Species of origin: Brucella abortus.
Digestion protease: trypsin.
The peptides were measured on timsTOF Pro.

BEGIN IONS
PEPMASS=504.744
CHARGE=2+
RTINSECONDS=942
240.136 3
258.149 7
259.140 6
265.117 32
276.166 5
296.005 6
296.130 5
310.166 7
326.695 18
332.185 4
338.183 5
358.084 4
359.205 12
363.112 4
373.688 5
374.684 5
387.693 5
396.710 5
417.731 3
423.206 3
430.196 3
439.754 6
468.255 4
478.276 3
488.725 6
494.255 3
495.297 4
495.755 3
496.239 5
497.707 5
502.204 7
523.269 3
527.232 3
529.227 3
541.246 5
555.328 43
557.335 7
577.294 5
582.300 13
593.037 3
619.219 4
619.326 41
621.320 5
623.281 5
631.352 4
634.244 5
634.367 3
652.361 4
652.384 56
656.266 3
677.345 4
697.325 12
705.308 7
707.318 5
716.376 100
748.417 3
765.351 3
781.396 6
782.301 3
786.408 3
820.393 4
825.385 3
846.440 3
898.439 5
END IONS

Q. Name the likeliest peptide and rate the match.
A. YEPPVM(+15.99)TR - 95%

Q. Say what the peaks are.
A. y2-NH3 at 259.140, a2 at 265.117, y2 at 276.166, y5^2 at 310.166, y3-CH4SO at 359.205, y3 at 423.206, precursor-NH3^2 at 496.239, y5-CH4SO at 555.328, y5 at 619.326, y6-CH4SO at 652.384, y6 at 716.376

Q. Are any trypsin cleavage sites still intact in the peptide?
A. Count: 0.

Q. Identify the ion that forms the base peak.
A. m/z 716.376 is due to y6, that is, the last 6 residues (PPVMTR), charge 1+.

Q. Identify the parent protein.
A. Penicillin-binding protein 1A (BruAb1_0926, Q57DJ4), residues 43 to 50.

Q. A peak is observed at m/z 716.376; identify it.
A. m/z 716.376, ion y6, the last 6 residues (PPVMTR), charge 1+.